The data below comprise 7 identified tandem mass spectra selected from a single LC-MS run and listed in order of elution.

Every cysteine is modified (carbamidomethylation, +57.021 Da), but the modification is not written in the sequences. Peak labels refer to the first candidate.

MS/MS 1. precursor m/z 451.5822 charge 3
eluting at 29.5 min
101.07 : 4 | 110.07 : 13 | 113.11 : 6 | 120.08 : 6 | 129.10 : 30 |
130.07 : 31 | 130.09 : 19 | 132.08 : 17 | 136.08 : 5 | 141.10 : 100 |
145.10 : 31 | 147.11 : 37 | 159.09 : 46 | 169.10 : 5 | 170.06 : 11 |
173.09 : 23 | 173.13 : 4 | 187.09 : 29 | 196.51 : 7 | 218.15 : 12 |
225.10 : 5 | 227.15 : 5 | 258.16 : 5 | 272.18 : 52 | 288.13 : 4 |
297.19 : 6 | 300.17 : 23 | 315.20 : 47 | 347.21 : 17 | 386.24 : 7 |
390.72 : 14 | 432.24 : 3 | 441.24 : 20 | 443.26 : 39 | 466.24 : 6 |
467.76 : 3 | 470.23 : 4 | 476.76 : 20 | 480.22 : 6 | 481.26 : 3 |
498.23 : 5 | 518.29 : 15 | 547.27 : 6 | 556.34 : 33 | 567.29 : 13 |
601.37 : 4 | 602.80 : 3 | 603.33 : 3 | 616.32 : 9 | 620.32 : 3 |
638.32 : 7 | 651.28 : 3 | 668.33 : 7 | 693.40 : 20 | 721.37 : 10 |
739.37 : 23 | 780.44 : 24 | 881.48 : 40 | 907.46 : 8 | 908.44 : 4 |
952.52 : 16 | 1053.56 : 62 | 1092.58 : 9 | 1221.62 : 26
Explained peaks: 147.11 y1 | 218.15 y2 | 315.20 y3 | 386.24 y4 | 443.26 y5 | 556.34 y6 | 693.40 y7 | 347.21 y7++ | 780.44 y8 | 390.72 y8++ | 881.48 y9 | 441.24 y9++ | 952.52 y10 | 476.76 y10++ | 1053.56 y11 | 620.32 y12++ | 300.17 b2 | 129.10 y1-H2O | 130.09 y1-NH3 | 297.19 y3-H2O | 432.24 y9-H2O++ | 467.76 y10-H2O++ | 518.29 y11-H2O++ | 272.18 a2 | 141.10 internal AP-CO | 145.10 internal TA-CO | 169.10 internal AP | 173.09 internal TA | 225.10 internal SH | 288.13 internal WT | 110.07 imm H | 159.09 imm W
Ranked matches:
- LWTATSHLGAPAK (high)
Cleavages seen: 12 of 12

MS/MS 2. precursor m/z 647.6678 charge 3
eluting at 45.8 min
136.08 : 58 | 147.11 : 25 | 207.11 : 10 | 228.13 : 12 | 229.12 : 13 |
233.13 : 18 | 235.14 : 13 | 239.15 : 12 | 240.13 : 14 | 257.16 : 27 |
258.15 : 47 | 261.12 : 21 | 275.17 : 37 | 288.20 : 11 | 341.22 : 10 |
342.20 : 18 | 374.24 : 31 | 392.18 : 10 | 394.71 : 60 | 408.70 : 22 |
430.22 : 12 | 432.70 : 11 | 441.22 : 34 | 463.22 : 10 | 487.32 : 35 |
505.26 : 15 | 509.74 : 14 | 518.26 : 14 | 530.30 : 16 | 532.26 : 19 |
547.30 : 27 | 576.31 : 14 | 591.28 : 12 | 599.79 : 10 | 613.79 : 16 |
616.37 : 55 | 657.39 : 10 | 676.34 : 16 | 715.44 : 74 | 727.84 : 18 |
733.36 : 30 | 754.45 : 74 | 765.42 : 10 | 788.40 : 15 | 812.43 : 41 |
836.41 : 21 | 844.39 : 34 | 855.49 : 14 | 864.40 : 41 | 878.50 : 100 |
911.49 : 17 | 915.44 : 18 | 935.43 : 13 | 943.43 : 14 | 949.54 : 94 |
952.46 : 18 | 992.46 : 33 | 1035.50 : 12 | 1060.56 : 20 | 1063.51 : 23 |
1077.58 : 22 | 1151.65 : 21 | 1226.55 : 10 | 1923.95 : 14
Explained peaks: 147.11 y1 | 275.17 y2 | 374.24 y3 | 487.32 y4 | 616.37 y5 | 715.44 y6 | 878.50 y7 | 949.54 y8 | 1077.58 y9 | 547.30 b4 | 676.34 b5 | 733.36 b6 | 864.40 b7 | 432.70 b7++ | 992.46 b8 | 1063.51 b9 | 613.79 b10++ | 727.84 b12++ | 257.16 y2-H2O | 258.15 y2-NH3 | 1060.56 y9-NH3 | 530.30 y9-H2O++ | 836.41 a7 | 228.13 internal VQ | 229.12 internal VE | 341.22 internal LVQ | 342.20 internal VEL | 392.18 internal YVE | 463.22 internal AYVE | 505.26 internal YVEL | 136.08 imm Y
Ranked matches:
- RFKDEGMQAYVELVQK (high)
Cleavages seen: 12 of 15

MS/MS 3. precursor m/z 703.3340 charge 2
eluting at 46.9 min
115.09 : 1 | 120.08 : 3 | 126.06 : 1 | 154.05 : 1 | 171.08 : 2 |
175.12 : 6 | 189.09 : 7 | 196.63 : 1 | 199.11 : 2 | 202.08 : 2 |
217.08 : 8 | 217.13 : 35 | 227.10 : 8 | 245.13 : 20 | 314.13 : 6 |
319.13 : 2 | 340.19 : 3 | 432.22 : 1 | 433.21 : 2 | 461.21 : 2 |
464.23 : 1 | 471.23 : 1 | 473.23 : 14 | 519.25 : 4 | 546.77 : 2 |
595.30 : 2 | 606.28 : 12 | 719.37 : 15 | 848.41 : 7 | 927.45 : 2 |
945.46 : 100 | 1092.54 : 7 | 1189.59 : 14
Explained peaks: 175.12 y1 | 432.22 y4 | 519.25 y5 | 606.28 y6 | 719.37 y7 | 848.41 y8 | 945.46 y9 | 473.23 y9++ | 1092.54 y10 | 546.77 y10++ | 1189.59 y11 | 595.30 y11++ | 217.08 b2 | 314.13 b3 | 461.21 b4 | 927.45 y9-H2O | 464.23 y9-H2O++ | 189.09 a2 | 433.21 a4 | 199.11 internal EP-CO | 217.13 internal PF-CO | 227.10 internal EP | 245.13 internal PF | 340.19 internal PEL | 471.23 internal EPFP | 120.08 imm F
Ranked matches:
- SEPFPELSSAADR (high)
Cleavages seen: 9 of 12

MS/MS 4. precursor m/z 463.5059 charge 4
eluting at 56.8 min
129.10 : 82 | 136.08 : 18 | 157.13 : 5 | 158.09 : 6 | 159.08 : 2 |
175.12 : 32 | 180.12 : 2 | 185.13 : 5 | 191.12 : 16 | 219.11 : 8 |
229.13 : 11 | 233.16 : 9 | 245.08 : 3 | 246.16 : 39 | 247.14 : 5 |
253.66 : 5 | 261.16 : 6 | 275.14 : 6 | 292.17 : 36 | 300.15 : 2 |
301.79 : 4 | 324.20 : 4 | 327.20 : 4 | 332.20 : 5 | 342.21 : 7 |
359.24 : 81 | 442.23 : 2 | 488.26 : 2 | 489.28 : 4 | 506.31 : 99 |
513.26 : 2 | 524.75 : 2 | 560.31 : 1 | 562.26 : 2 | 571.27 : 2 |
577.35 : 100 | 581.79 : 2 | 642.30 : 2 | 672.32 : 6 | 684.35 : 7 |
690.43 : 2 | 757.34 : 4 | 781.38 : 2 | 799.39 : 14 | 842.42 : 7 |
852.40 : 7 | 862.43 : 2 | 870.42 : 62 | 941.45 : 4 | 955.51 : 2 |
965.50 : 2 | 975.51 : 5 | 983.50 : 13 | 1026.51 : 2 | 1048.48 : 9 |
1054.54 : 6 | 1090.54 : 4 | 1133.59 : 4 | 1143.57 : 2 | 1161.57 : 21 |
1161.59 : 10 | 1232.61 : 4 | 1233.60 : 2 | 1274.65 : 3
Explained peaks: 175.12 y1 | 246.16 y2 | 359.24 y3 | 180.12 y3++ | 506.31 y4 | 253.66 y4++ | 577.35 y5 | 690.43 y6 | 292.17 b2 | 862.43 b7 | 975.51 b8 | 488.26 b8++ | 1090.54 b9 | 1161.57 b10 | 1274.65 b11 | 158.09 y1-NH3 | 229.13 y2-NH3 | 342.21 y3-NH3 | 489.28 y4-NH3 | 275.14 b2-NH3 | 1143.57 b10-H2O | 1133.59 a10 | 157.13 internal AI-CO | 185.13 internal AI | 191.12 internal AF-CO | 219.11 internal AF | 233.16 internal FL-CO | 245.08 internal DE | 261.16 internal FL | 300.15 internal IDA | 327.20 internal KPT | 332.20 internal IAF | 442.23 internal PTKD | 571.27 internal PTKDE | 684.35 internal PTKDEI | 136.08 imm Y
Ranked matches:
- YKPTKDEIDAIAFLAR (high)
Cleavages seen: 10 of 15

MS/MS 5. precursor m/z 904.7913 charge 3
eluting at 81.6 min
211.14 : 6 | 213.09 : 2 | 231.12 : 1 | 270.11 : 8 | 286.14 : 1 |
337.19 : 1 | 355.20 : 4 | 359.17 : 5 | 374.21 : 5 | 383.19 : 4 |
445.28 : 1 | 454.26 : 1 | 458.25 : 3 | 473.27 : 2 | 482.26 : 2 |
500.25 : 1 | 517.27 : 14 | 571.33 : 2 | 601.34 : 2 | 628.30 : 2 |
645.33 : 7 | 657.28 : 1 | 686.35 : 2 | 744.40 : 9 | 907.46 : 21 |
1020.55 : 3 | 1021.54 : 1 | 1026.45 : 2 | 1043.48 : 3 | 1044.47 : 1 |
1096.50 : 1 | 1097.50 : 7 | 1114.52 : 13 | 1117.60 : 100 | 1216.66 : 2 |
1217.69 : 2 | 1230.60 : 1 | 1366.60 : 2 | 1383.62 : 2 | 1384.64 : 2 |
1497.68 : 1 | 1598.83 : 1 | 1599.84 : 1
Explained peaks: 517.27 y5 | 645.33 y6 | 744.40 y7 | 907.46 y8 | 1020.55 y9 | 1117.60 y10 | 1216.66 y11 | 1598.83 y15 | 231.12 b2 | 359.17 b3 | 458.25 b4 | 571.33 b5 | 686.35 b6 | 1043.48 b9 | 1114.52 b10 | 1383.62 b13 | 500.25 y5-NH3 | 628.30 y6-NH3 | 1026.45 b9-NH3 | 1096.50 b10-H2O | 1097.50 b10-NH3 | 1366.60 b13-NH3 | 211.14 internal PI | 213.09 internal PD | 270.11 internal PDG | 286.14 internal DGL | 374.21 internal PIY | 383.19 internal PDGL | 473.27 internal VPIY | 482.26 internal PDGLV | 1599.84 y15 13C
Ranked matches:
- VMQVLDDNQAPDGLVPIYVQPSTGR (high)
Cleavages seen: 15 of 24

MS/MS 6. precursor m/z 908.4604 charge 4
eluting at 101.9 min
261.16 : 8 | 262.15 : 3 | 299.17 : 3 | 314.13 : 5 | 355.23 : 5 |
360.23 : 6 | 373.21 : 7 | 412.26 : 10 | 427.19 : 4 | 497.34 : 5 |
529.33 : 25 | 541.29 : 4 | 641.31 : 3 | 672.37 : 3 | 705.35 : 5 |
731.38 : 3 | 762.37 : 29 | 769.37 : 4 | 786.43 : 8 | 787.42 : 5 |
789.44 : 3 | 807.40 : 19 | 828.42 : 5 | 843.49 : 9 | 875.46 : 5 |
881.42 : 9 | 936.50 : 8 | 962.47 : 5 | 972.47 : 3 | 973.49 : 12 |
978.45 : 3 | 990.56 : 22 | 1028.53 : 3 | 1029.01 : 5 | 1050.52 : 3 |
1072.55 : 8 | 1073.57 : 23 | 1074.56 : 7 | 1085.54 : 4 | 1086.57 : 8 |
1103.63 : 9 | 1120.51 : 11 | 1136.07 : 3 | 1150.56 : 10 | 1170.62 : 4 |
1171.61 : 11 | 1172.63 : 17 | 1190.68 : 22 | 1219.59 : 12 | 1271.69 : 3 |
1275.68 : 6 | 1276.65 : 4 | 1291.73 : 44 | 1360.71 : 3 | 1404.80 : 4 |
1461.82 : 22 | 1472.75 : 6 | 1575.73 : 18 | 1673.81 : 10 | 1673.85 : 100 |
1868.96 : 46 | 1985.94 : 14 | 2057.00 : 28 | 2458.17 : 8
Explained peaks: 789.44 y7 | 936.50 y8 | 1073.57 y9 | 1360.71 y12 | 731.38 y13++ | 1673.85 y15 | 1028.53 y18++ | 807.40 b7 | 1120.51 b10 | 1219.59 b11 | 881.42 b15++ | 1085.54 b19++ | 1136.07 b20++ | 828.42 y15-H2O++ | 973.49 b9-H2O | 314.13 internal PSE | 373.21 internal SLTA | 641.31 internal PSEVLD
Ranked matches:
- [Gln->pyro-Glu]-QNNEKPIPSEVLDQWPVPDTSSIHFIESLTAR (fairly high)
Cleavages seen: 11 of 31

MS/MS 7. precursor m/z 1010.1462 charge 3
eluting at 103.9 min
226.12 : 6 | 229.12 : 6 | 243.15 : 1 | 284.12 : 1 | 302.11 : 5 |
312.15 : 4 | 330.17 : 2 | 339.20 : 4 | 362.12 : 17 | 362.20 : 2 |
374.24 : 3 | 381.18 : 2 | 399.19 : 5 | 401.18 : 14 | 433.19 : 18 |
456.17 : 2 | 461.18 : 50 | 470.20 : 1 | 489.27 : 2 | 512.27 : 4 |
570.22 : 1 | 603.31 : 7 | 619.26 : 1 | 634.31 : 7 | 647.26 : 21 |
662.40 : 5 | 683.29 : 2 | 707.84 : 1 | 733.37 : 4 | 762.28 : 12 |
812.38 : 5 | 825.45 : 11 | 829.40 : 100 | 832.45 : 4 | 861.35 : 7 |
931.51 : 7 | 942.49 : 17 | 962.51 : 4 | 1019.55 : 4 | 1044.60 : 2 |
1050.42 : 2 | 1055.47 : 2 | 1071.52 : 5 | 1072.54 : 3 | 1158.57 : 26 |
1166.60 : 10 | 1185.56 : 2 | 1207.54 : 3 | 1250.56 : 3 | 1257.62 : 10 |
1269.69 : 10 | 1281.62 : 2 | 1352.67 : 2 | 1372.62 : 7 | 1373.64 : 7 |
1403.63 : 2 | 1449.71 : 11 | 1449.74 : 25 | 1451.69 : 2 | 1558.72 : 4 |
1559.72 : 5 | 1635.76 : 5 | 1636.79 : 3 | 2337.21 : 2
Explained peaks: 662.40 y6 | 825.45 y7 | 962.51 y8 | 1019.55 y9 | 1166.60 y10 | 1281.62 y11 | 1352.67 y12 | 1449.74 y13 | 229.12 b2 | 330.17 b3 | 1207.54 b11 | 312.15 b3-H2O | 399.19 b4-H2O | 512.27 b5-H2O
Ranked matches:
- DLTSLMTDSKDWWPADFGHYGGLFIR (fairly high)
Cleavages seen: 11 of 25
Probably mixed in: LQDLVFNTIGNDSLDLPQIVVVGSQSAGK (3+), giving 362.20 y4 | 634.31 y7 | 832.45 y9 | 1044.60 y11

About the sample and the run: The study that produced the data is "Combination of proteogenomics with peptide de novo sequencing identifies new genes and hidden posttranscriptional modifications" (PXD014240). The specimen is from Sordaria macrospora. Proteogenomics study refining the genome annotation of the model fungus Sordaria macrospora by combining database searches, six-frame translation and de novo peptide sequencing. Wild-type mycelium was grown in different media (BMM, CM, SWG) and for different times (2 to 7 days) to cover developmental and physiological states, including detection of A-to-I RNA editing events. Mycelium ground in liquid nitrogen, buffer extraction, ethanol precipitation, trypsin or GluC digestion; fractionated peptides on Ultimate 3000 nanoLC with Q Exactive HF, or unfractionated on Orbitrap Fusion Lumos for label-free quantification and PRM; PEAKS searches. Recorded for this sample: strain: R19027 (wild type); genotype: wild type; genome: PRJNA391581; material: mycelium; time: 7 days; medium: BMM liquid medium; method: trypsin digestion, pH 8. Protein digestion was performed with trypsin.